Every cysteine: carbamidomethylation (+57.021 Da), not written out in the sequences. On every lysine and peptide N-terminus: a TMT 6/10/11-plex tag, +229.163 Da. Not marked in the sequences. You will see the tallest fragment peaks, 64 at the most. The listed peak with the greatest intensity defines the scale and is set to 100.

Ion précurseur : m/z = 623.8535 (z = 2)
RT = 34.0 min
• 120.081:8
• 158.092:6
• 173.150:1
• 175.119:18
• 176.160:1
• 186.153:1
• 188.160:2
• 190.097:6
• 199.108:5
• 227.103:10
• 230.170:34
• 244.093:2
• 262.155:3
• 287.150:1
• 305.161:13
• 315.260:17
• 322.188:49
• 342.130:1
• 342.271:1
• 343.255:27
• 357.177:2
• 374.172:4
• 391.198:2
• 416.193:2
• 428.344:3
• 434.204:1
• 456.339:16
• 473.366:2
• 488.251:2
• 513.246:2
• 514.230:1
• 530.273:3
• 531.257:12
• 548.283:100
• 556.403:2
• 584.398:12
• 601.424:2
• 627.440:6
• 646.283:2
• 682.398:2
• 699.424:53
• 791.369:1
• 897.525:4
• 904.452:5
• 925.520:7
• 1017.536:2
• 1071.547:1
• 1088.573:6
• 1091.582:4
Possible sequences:
1) IIQDPEFR | 99%
PTMs: only the fixed ones
Elemental formula: C54[13C]4H92N13[15N]O16
Precursor error: +0.3 ppm
Backbone bonds with an ion: 6 of 7
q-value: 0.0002
Explained peaks: 548.283 y4+, 699.424 b4+, 322.188 y2+, 230.170 cleaved tag, 343.255 b1+, 175.119 y1+, 315.260 a1+, 456.339 b2+, 305.161 y2-NH3+, 531.257 y4-NH3+, 584.398 b3+, 227.103 internal PE, 120.081 imm. F, 925.520 b6+, 158.092 y1-NH3+, 904.452 y7+, 199.108 internal PE-CO, 374.172 internal PEF, 897.525 a6+, 530.273 y4-H2O+, 428.344 a2+, 357.177 internal IQD, 556.403 a3+, 646.283 y5-NH3+, 682.398 b4-NH3+, 244.093 internal QD, 434.204 y3-NH3+, 791.369 y6+, 342.130 internal DPE

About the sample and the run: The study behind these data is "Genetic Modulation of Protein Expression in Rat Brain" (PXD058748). The sample derives from Rattus norvegicus. Sample conditions: material: whole brain. The proteins underwent trypsin digestion. The instrument in this experiment was Orbitrap Fusion; ions were fragmented by HCD.